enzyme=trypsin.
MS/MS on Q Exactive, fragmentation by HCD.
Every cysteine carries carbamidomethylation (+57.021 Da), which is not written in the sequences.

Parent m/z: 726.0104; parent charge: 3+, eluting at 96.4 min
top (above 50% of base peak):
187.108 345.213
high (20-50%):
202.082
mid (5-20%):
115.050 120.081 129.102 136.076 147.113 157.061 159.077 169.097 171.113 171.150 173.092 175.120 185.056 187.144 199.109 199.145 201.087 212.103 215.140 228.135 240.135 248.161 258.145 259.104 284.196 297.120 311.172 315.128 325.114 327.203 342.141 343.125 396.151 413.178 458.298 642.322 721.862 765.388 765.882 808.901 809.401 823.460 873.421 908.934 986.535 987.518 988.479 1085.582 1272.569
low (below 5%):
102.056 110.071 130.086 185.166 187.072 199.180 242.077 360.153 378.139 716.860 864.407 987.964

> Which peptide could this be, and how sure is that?
SNGTAESSNGDAVYHDLIPTK, 99%

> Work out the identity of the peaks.
345.213 -> y3, 202.082 -> b2, 147.113 -> y1, 809.401 -> y15 2+ iso1, 129.102 -> y1-H2O, 808.901 -> y15 2+, 259.104 -> b3, 986.535 -> y8, 765.882 -> y14 2+ iso1, 873.421 -> y16 2+, 136.076 -> imm(Y), 342.141 -> b4-H2O, 765.388 -> y14 2+, 327.203 -> y3-H2O, 171.113 -> internal AV, 908.934 -> y17 2+, 823.460 -> y7, 248.161 -> y2, 201.087 -> internal AE, 413.178 -> b5-H2O, 185.056 -> b2-NH3, 343.125 -> b4-NH3, 458.298 -> y4, 721.862 -> y13 2+, 173.092 -> internal TA, 159.077 -> internal GT, 199.109 -> internal PT, 864.407 -> y16-H2O 2+, 102.056 -> imm(E), 130.086 -> y1-NH3, 360.153 -> b4, 987.964 -> y19 2+, 187.072 -> internal DA, 110.071 -> imm(H), 242.077 -> b3-NH3

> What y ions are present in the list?
y1, y2, y3, y4, y7, y8, y13, y14, y15, y16, y17 and y19.

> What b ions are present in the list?
b2, b3 and b4.